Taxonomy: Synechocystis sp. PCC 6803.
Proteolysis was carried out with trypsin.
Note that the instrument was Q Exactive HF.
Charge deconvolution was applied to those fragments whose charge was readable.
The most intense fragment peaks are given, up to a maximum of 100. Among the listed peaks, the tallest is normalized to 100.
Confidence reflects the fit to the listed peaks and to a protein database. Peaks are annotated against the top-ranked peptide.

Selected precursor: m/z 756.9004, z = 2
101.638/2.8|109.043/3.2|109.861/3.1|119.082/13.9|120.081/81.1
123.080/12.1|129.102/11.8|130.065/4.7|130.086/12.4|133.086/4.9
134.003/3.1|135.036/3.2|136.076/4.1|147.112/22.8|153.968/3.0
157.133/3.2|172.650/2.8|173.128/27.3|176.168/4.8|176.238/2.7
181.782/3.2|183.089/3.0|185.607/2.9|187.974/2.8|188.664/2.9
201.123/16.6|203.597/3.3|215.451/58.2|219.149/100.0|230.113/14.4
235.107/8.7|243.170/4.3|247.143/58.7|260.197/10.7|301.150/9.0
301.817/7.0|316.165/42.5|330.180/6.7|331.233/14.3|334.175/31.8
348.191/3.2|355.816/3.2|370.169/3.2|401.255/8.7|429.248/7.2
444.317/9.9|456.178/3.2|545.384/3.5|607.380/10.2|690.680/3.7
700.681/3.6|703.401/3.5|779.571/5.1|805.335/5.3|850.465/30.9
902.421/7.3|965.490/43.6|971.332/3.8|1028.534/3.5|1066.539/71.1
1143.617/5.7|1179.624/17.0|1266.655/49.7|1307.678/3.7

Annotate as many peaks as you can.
[(120.08, "F immonium"), (129.10, "y1-H2O"), (130.09, "y1-NH3"), (136.08, "Y immonium"), (147.11, "y1"), (173.13, "int. SL-CO"), (201.12, "int. SL"), (219.15, "a2"), (235.11, "int. FS"), (243.17, "y2-NH3"), (247.14, "b2"), (260.20, "y2"), (316.17, "b3-H2O"), (330.18, "int. FSL-H2O"), (331.23, "y3"), (334.18, "b3"), (348.19, "int. FSL"), (429.25, "b4-H2O"), (444.32, "y4"), (607.38, "y5"), (850.47, "y8"), (965.49, "y9"), (1066.54, "y10"), (1179.62, "y11"), (1266.66, "y12")]

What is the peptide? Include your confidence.
VFSLTDGGEYIALK
ID confidence: 99%

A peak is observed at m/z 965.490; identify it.
It is y9 at m/z 965.490: the last 9 residues (DGGEYIALK), charge 1+.